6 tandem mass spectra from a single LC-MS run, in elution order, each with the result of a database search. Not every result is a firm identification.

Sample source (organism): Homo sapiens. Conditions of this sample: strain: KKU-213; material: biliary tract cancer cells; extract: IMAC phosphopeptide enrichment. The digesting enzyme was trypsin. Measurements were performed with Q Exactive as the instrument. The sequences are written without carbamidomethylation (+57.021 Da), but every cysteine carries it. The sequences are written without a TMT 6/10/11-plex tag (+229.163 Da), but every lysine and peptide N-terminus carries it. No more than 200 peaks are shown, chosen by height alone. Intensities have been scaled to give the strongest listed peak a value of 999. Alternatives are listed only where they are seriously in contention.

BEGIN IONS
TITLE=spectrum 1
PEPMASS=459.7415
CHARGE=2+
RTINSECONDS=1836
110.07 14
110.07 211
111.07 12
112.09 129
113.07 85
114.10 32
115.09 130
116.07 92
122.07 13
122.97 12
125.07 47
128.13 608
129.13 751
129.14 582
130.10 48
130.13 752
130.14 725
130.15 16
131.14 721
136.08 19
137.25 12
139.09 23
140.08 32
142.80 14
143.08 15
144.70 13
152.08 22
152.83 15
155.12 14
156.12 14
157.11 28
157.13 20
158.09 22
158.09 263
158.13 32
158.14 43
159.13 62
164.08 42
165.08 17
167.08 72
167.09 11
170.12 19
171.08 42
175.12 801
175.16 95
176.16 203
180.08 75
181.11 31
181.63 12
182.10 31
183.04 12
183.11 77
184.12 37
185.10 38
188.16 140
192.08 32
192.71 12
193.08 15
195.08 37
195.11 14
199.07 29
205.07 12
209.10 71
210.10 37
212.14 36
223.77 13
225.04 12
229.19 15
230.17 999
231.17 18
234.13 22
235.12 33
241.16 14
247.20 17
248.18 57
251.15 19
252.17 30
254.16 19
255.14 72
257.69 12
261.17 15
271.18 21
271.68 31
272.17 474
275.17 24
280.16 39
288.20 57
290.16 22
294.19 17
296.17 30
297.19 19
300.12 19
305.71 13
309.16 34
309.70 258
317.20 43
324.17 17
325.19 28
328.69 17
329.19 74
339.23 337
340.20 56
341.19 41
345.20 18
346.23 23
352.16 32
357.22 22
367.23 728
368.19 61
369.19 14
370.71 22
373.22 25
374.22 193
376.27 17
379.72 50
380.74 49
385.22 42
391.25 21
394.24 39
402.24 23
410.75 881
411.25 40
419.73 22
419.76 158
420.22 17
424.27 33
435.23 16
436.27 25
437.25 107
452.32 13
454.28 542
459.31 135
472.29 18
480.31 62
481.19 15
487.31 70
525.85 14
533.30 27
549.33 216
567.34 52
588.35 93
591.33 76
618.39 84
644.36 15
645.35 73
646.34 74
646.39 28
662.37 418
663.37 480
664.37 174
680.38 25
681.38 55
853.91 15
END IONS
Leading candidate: none found
Precursor neutral mass: 917.468 Da

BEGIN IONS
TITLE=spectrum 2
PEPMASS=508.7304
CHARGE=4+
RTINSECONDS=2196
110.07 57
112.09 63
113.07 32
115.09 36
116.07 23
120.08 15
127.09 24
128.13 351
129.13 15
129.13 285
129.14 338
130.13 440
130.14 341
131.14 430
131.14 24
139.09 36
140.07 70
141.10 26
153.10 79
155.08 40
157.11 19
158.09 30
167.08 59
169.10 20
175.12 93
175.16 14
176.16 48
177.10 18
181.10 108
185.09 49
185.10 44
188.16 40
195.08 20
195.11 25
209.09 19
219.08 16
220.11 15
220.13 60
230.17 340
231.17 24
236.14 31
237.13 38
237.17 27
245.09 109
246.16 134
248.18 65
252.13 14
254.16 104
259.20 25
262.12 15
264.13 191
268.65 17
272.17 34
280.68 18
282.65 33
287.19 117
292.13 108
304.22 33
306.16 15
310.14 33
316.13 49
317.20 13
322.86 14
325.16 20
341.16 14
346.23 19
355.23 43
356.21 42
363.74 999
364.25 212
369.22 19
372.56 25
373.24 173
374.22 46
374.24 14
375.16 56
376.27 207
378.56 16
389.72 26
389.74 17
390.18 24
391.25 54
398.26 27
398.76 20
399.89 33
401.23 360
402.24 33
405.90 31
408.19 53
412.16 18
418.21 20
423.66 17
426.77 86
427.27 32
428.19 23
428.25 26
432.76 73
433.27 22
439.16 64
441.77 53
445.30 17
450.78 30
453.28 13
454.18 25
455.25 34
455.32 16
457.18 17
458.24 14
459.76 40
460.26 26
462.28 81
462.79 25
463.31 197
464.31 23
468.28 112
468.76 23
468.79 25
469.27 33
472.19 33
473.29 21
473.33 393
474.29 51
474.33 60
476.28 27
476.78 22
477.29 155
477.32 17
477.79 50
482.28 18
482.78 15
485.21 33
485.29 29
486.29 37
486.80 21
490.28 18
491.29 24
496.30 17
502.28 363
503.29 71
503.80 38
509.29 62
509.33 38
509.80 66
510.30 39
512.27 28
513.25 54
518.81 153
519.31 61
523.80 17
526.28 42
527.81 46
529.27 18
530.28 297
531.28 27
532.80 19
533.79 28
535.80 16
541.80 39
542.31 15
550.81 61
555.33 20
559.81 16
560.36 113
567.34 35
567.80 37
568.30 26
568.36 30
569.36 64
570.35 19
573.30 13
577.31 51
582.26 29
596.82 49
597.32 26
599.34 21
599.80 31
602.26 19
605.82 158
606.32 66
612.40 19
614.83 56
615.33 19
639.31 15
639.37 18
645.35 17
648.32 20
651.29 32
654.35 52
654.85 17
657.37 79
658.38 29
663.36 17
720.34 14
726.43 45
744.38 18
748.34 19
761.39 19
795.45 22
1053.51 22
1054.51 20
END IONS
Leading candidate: unassigned
Precursor neutral mass: 2030.892 Da

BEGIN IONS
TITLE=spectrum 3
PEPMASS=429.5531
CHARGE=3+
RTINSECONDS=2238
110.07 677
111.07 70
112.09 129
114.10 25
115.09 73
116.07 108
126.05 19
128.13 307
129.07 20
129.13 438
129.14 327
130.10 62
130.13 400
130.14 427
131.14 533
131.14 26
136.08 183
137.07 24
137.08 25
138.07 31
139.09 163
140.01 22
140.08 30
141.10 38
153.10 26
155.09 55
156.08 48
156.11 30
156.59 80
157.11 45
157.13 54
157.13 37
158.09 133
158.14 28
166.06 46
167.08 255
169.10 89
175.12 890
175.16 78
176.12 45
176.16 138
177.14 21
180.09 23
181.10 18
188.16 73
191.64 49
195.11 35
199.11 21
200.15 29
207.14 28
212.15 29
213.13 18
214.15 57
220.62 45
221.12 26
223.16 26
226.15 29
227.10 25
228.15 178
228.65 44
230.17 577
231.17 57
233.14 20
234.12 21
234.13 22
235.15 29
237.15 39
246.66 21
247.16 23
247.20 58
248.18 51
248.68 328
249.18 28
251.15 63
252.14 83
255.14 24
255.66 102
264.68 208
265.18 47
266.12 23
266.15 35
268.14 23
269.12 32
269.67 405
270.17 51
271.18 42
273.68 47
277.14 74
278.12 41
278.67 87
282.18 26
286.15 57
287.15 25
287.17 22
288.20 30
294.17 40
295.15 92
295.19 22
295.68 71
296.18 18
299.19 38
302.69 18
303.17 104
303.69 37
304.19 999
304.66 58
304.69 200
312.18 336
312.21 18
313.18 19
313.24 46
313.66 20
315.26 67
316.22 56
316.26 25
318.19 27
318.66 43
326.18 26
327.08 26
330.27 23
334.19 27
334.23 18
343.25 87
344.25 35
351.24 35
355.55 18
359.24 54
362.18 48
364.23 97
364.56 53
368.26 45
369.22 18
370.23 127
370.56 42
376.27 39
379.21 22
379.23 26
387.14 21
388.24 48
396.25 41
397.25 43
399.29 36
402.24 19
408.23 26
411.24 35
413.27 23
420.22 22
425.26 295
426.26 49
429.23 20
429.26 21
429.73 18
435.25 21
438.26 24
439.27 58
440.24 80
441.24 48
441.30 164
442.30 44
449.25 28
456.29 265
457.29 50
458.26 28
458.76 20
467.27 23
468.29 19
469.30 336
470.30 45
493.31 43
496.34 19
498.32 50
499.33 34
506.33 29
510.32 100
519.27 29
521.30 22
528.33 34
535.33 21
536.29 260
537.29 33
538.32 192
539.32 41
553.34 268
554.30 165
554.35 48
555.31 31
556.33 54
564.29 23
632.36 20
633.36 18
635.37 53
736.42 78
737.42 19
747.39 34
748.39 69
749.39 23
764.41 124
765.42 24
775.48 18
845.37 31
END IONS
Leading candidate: no confident match
Precursor neutral mass: 1285.637 Da

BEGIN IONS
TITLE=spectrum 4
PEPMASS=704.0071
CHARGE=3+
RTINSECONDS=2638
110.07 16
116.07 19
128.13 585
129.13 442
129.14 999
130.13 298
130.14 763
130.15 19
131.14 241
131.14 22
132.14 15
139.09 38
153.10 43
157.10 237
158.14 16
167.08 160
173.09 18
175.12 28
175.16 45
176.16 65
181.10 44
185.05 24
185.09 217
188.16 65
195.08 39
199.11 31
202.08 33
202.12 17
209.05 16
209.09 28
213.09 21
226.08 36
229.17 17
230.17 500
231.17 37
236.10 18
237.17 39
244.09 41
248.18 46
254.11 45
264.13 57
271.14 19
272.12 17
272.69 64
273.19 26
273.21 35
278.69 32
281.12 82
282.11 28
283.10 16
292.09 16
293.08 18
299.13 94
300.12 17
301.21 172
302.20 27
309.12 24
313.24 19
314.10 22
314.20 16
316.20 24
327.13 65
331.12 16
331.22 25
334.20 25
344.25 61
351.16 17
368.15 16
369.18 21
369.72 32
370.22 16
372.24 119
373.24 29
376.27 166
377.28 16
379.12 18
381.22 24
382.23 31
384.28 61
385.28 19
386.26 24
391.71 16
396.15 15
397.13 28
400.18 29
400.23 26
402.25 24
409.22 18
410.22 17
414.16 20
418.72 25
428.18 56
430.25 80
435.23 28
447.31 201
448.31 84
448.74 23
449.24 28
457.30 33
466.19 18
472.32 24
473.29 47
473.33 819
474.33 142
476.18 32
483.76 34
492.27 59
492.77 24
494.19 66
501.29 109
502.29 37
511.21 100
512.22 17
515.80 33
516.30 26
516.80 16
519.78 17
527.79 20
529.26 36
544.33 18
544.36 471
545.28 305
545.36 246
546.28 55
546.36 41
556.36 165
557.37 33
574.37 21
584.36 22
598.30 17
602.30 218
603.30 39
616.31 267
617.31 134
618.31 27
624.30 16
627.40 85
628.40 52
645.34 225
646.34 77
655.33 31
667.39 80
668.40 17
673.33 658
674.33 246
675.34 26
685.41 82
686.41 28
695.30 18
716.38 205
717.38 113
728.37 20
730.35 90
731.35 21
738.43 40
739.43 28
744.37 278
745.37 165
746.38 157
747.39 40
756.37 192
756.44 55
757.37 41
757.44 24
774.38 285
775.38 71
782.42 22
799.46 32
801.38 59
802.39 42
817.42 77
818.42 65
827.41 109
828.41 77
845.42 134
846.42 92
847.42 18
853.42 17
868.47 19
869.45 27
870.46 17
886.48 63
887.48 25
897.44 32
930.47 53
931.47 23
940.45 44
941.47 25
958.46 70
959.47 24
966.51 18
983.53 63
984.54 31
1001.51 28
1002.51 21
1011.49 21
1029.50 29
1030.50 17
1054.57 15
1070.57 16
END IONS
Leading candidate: unidentified
Precursor neutral mass: 2108.999 Da

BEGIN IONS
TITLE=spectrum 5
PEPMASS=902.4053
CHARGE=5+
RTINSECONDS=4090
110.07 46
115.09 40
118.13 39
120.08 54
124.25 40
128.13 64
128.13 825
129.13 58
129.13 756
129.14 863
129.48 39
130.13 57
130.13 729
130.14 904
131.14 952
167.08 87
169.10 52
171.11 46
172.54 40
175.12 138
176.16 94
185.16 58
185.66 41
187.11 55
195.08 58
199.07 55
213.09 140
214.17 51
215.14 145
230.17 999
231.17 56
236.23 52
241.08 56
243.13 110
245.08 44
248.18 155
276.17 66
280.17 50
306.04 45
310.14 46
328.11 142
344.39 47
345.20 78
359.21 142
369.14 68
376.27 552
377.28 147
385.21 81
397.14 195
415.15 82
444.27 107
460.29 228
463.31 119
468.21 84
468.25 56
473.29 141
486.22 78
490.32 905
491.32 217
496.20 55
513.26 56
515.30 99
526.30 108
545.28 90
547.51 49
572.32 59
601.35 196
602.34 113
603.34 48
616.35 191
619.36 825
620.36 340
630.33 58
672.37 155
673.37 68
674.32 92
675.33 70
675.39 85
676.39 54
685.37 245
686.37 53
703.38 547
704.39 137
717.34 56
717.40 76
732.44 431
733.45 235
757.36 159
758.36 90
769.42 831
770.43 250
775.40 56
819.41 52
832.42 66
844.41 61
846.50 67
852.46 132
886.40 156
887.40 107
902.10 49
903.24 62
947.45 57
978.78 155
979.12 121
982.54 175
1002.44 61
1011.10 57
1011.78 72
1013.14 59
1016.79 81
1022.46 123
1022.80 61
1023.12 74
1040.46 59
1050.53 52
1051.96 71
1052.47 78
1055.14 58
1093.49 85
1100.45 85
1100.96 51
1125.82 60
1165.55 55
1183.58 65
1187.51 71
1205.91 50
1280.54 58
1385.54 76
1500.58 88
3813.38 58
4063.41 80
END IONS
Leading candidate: no confident match
Precursor neutral mass: 4506.990 Da

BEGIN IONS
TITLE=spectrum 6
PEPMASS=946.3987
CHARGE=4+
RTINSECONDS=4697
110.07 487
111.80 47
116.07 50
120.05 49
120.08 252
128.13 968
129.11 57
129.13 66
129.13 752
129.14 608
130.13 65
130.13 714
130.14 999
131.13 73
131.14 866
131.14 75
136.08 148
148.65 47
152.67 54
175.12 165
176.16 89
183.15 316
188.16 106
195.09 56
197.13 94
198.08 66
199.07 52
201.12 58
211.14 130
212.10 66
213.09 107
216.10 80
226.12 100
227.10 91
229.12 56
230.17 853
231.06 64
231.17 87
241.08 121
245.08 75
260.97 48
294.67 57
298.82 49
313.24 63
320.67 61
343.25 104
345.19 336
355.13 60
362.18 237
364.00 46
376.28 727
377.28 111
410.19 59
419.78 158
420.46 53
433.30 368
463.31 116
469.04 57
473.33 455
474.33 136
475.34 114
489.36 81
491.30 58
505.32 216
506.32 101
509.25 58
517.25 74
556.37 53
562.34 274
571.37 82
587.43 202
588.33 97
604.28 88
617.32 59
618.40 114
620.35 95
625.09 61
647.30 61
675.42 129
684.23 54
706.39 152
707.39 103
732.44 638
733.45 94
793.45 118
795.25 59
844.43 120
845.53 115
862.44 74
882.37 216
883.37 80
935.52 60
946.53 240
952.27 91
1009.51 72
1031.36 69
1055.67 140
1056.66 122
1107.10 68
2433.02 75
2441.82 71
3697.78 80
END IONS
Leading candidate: unknown
Precursor neutral mass: 3781.566 Da